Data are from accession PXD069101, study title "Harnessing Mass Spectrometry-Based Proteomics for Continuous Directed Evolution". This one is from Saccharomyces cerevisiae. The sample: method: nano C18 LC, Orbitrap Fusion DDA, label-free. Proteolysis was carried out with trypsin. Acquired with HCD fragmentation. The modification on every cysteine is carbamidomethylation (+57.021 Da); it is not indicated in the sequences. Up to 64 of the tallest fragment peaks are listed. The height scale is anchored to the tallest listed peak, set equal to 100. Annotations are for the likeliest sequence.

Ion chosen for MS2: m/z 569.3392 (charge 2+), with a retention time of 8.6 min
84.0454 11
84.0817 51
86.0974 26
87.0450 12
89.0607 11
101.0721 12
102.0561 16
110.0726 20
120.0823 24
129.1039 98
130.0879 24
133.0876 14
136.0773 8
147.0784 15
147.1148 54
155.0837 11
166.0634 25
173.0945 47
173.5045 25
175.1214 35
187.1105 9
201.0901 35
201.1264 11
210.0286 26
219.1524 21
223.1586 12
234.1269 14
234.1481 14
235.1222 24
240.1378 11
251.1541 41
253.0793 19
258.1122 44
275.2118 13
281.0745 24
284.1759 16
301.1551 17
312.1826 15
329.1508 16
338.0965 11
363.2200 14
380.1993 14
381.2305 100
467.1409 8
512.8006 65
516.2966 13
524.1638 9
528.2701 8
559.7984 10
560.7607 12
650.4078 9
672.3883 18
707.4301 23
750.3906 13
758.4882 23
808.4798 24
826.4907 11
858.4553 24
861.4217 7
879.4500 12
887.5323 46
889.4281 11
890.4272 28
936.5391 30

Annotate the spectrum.
147.1148 y1, 275.2118 y2, 758.4882 y7, 887.5323 y8, 512.8006 y9^2+, 251.1541 b2, 380.1993 b3, 750.3906 b7, 129.1039 y1-H2O, 130.0879 y1-NH3, 223.1586 a2, 84.0454 imm E-H2O, 84.0817 imm K-NH3, 86.0974 imm L/I, 102.0561 imm E, 110.0726 imm H

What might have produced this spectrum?
IHEGLAEIKK
Confidence in the match: very strong